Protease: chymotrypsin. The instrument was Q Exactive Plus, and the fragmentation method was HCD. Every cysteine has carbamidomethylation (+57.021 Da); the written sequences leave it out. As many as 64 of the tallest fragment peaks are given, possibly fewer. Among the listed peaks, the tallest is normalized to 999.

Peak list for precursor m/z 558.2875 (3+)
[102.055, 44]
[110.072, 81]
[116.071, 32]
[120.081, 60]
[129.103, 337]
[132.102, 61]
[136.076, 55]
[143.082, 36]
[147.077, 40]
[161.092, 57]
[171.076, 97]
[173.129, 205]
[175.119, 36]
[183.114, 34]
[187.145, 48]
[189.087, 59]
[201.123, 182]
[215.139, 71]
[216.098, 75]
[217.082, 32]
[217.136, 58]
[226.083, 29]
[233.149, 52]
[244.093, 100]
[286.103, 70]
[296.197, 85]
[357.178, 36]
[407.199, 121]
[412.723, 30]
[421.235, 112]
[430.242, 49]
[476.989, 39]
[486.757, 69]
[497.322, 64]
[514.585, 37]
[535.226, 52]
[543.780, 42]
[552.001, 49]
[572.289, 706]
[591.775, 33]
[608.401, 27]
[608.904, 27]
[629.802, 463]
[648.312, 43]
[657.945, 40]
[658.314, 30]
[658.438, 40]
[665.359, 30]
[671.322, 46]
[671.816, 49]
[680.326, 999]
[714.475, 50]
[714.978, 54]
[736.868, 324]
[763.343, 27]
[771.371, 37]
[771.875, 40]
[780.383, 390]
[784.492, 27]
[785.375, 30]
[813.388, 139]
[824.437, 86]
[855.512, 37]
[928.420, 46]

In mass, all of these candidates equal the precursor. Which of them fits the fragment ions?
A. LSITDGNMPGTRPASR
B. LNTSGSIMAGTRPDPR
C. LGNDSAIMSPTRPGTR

A (LSITDGNMPGTRPASR). Count of matched b and y ions: 11 for A, 2 for B and 3 for C.

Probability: 99%
Marked peaks:
y1 175.119
y4 430.242
y8^2 421.235
y9^2 486.757
y10^2 543.780
y11^2 572.289
y12^2 629.802
y13^2 680.326
y14^2 736.868
y15^2 780.383
b2 201.123
y8-NH3 824.437
y8-NH3^2 412.723
y13-H2O^2 671.322
y13-NH3^2 671.816
y15-NH3^2 771.875
b2-H2O 183.114
b3-H2O 296.197
a2 173.129
int IT-CO 187.145
int TD-CO 189.087
int IT 215.139
int TD 217.082